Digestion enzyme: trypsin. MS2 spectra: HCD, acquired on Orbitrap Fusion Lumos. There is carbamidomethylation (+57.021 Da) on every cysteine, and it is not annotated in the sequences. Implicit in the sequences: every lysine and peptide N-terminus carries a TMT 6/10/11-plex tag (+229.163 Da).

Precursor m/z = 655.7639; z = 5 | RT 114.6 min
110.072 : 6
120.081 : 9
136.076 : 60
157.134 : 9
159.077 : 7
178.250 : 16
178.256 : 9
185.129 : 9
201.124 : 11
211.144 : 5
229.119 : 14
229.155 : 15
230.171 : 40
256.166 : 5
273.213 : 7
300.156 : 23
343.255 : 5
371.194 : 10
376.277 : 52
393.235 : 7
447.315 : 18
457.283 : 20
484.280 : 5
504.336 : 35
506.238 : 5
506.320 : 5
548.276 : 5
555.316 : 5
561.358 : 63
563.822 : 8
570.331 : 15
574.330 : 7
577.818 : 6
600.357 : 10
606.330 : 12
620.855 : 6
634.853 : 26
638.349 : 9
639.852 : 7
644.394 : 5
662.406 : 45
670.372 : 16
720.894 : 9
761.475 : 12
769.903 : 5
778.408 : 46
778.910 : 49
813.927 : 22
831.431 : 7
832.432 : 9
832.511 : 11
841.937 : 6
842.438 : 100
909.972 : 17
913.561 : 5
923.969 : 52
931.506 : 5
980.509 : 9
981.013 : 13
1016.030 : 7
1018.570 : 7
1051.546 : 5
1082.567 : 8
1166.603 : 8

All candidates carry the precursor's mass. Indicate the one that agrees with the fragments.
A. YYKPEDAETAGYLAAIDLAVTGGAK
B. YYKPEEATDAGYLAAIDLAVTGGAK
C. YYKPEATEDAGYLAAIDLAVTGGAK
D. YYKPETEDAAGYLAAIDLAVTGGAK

Answer: B
Matched ions (b and y): 18 for A, 21 for B, 19 for C and 19 for D.

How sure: high
Fragment assignments:
y1 376.277
y2 447.315
y3 504.336
y4 561.358
y5 662.406
y6 761.475
y7 832.511
b1 393.235
b3 913.561
b3 2+ 457.283
b5 2+ 570.331
b6 2+ 634.853
b7 2+ 670.372
b8 2+ 720.894
b9 2+ 778.408
b10 2+ 813.927
b11 2+ 842.438
b12 2+ 923.969
b13 2+ 980.509
b14 2+ 1016.030
b15 2+ 1051.546
y5-H2O 644.394
internal LA-CO 157.134
internal TG 159.077
internal LA 185.129
internal VT 201.124
internal ID 229.119
internal LAA 256.166
internal AID 300.156
internal AAID 371.194
Imm-Y 136.076
intact tag 230.171
b9 2+ M+1 778.910
b13 2+ M+1 981.013